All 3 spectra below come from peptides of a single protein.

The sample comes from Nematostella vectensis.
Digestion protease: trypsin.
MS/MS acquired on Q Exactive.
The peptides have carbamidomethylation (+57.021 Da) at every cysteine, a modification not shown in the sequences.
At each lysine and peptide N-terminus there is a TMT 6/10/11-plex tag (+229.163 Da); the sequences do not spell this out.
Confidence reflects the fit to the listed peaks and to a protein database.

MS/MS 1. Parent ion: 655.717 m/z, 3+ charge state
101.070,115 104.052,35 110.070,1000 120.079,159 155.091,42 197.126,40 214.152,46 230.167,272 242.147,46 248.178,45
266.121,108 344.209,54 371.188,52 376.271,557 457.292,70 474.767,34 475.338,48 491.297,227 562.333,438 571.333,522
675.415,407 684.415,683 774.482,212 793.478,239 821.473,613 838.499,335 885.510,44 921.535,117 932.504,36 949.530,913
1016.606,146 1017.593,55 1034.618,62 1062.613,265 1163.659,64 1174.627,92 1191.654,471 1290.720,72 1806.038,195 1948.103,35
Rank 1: NINIHQLEVLADK - high, 99%
Labelled peaks:
110.070  imm. H
949.530  b_6+
684.415  b_4+
821.473  b_5+
376.271  y_1+
571.333  b_3+
1191.654  b_8+
562.333  y_3+
675.415  y_4+
230.167  tag ion
1062.613  b_7+
793.478  a_5+
491.297  y_2+
774.482  y_5+
1016.606  y_7+
921.535  a_6+
101.070  imm. Q
266.121  int HQ
1174.627  b_8-NH3+
1290.720  b_9+
457.292  b_2+
1163.659  a_8+
1034.618  a_7+
344.209  b_1+
371.188  int QLE
242.147  int QL
214.152  int QL-CO
885.510  y_6-H2O+
932.504  b_6-NH3+

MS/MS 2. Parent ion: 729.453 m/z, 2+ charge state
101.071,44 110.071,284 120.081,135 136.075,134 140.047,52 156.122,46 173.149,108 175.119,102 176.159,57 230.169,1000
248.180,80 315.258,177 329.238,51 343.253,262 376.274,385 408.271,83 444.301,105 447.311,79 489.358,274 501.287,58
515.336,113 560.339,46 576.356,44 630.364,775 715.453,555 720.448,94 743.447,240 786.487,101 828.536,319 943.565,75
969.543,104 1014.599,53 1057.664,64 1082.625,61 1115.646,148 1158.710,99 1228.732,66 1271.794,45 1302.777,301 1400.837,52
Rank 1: LTADLPELK - high, 99%
Labelled peaks:
230.169  tag ion
630.364  b_4+
715.453  y_4+
376.274  y_1+
828.536  y_5+
489.358  y_2+
343.253  b_1+
743.447  b_5+
315.258  a_1+
1115.646  y_8+
515.336  b_3+
444.301  b_2+
969.543  b_7+
720.448  p-H2O++
943.565  y_6+
1082.625  b_8+
1014.599  y_7+

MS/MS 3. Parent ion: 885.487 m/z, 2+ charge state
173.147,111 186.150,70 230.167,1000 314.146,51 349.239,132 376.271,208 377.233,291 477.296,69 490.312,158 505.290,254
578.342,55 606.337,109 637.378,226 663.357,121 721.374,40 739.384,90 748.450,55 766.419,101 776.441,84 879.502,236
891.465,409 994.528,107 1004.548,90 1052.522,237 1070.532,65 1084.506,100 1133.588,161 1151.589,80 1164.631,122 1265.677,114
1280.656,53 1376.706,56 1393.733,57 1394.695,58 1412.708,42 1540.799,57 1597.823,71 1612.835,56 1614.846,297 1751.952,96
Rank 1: FQTGLDLEFNK - high, 99%
Labelled peaks:
230.167  tag ion
891.465  b_6+
377.233  b_1+
505.290  b_2+
879.502  y_5+
637.378  y_3+
376.271  y_1+
1133.588  b_8+
490.312  y_2+
349.239  a_1+
1164.631  y_8+
663.357  b_4+
1265.677  y_9+
606.337  b_3+
994.528  y_6+
766.419  y_4+
1004.548  b_7+
776.441  b_5+
477.296  a_2+
1394.695  b_10+
1393.733  y_10+
748.450  a_5+
578.342  a_3+
1280.656  b_9+

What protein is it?
Vitellogenin (NEMVEDRAFT_v1g205229, A7S177).

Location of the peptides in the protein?
NINIHQLEVLADK (143-155), FQTGLDLEFNK (724-734), LTADLPELK (1184-1192).

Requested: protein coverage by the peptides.
The peptides include 33 of the 1488 residues of the protein (2%).